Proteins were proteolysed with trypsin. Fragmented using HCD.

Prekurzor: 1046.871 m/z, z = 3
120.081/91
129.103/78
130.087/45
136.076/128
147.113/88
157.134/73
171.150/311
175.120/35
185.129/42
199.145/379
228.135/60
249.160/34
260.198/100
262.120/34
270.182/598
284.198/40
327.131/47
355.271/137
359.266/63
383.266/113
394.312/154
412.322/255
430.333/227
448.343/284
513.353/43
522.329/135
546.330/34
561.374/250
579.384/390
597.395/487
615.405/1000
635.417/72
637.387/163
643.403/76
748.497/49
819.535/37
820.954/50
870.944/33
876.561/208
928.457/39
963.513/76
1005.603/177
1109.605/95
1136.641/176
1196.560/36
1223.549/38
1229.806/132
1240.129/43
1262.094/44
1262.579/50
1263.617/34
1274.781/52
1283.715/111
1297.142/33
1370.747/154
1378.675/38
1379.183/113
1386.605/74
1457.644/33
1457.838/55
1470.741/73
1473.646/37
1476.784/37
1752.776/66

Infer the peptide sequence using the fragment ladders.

The precursor, m/z 1046.871 with charge state 3+, has neutral mass 3137.591 Da.

From a start of water plus a proton (19.018), the y ions read from the C-terminal end:
y1 147.113: +128.095 = K
y2 260.198: +113.085 = L/I
y3 359.266: +99.068 = V
y4 522.329: +163.063 = Y
y5 635.417: +113.088 = L/I
y6 748.497: +113.080 = L/I
y7 819.535: +71.038 = A
y8 876.561: +57.026 = G
y9 1005.603: +129.042 = E
y10 1136.641: +131.038 = M
y11 1283.715: +147.074 = F
y12 1370.747: +87.032 = S
Delta mass, final y ion to intact peptide (MH+): 1767.85 = a gap of unknown composition

Take a proton (1.007) as the start and read the b series from the N-terminus:
b2 199.145: +198.138 = perhaps V + V
b3 270.182: +71.037 = A
b4 383.266: +113.084 = L/I
b5 546.330: +163.064 = Y

Between the cleavages of b 546.330 and y 1370.747, by the precursor mass: 1222.53 = a gap of unknown composition

That gives <198.138>ALY<1222.53>SFMEGALLYVLK; these steps do not settle the rest. L = Leu or Ile.

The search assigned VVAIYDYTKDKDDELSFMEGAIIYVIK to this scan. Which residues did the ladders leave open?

- VV: calculated 198.137, observed 198.138
- DYTKDKDDEL: calculated 1222.535, observed 1222.53
Calculated mass 3137.588 Da; observed 3137.591 Da.

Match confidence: 0.99
Identified fragments: [(120.08, "immonium F"), (129.10, "y1-H2O"), (130.09, "y1-NH3"), (136.08, "immonium Y"), (147.11, "y1"), (171.15, "a2"), (199.15, "b2"), (260.20, "y2"), (270.18, "b3"), (284.20, "internal VAI"), (355.27, "a4"), (359.27, "y3"), (383.27, "b4"), (522.33, "y4"), (546.33, "b5"), (635.42, "y5"), (748.50, "y6"), (819.54, "y7"), (876.56, "y8"), (928.46, "b16^2+"), (1005.60, "y9"), (1136.64, "y10"), (1283.72, "y11"), (1297.14, "y22^2+"), (1370.75, "y12"), (1378.68, "y23^2+"), (1379.18, "y23^2+ 13C"), (1470.74, "y25^2+")]